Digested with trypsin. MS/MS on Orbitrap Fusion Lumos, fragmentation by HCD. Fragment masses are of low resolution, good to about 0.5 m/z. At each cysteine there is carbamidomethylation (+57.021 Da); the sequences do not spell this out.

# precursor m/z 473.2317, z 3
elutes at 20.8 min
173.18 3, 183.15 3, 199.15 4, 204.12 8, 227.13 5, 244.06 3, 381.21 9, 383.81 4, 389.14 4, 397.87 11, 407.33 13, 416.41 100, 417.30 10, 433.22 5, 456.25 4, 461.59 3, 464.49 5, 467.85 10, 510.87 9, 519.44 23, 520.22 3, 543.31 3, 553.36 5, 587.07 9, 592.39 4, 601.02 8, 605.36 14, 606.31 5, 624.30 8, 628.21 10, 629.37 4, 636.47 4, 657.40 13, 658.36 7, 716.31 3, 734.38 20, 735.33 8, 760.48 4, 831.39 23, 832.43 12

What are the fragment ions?
381.21 y3 or y7²⁺, 397.87 b7²⁺ or y11³⁺, 433.22 b8²⁺, 456.25 b4, 519.44 b10²⁺, 543.31 b5, 553.36 y5, 587.07 y11-H2O²⁺, 601.02 b11²⁺, 624.30 y6, 636.47 b12²⁺, 657.40 b6, 658.36 b6 isotope

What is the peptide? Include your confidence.
RAEVSNHAGDYAK [99%]

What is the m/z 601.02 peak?
Peak m/z 601.02 -> b11²⁺: the first 11 residues (RAEVSNHAGDY), charge 2+.

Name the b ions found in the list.
b4, b5, b6, b8, b10, b11 and b12.